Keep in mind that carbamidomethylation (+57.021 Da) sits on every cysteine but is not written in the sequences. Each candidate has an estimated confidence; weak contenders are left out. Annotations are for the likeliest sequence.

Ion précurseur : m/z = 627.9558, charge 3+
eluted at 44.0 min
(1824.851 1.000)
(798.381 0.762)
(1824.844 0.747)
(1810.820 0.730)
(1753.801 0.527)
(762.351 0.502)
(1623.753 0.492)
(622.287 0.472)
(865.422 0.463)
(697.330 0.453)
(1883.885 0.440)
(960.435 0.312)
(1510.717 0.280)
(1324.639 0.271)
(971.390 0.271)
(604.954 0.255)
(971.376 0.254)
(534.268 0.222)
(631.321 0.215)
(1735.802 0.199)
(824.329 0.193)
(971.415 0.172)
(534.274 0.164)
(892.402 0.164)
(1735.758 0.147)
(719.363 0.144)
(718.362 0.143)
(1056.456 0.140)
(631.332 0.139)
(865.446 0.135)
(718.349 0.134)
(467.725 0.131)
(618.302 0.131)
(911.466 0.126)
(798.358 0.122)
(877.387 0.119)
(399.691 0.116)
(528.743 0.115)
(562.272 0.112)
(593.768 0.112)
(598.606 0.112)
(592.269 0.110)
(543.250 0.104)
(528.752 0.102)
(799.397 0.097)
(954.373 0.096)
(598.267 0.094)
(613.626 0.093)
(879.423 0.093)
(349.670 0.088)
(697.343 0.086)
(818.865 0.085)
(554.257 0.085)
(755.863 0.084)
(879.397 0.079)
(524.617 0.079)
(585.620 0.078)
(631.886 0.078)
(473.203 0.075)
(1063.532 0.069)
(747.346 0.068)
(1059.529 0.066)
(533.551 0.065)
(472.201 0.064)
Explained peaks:
534.268 y(4)
697.330 y(5) +Y
798.381 y(6) +T
399.691 y(6)++
911.466 y(7) +I
1324.639 y(10) +HEF
1510.717 y(11) +W
755.863 y(11)++
1753.801 y(13) +EN
877.387 y(13)++
1810.820 y(14) +G
824.329 b(7)
971.390 b(8) +F
1735.758 b(14)
747.346 y(11)-NH3++
1735.802 y(13)-H2O
954.373 b(8)-NH3
622.287 prec-NH3+++
Peptide: AGENWHEFITYCLNK
Probability correct: 99%
Backbone bonds with an ion: 10 of 14
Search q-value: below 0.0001
Protein: UDP-N-acetylenolpyruvoylglucosamine reductase (murB, A0A3M7LA59)
Precursor neutral mass: 1880.846 Da
Stretches of unproven order: E3-N4, H6-E7, C12-N14

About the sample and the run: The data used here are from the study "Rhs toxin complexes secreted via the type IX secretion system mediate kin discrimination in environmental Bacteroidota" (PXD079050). Biological source: Chryseobacterium nematophagum. Sample conditions: material: culture supernatant (secreted proteins); genotype: wild type; time: overnight culture; extract: TCA precipitation. Digestion of the proteins employed trypsin. Data were collected on timsTOF HT.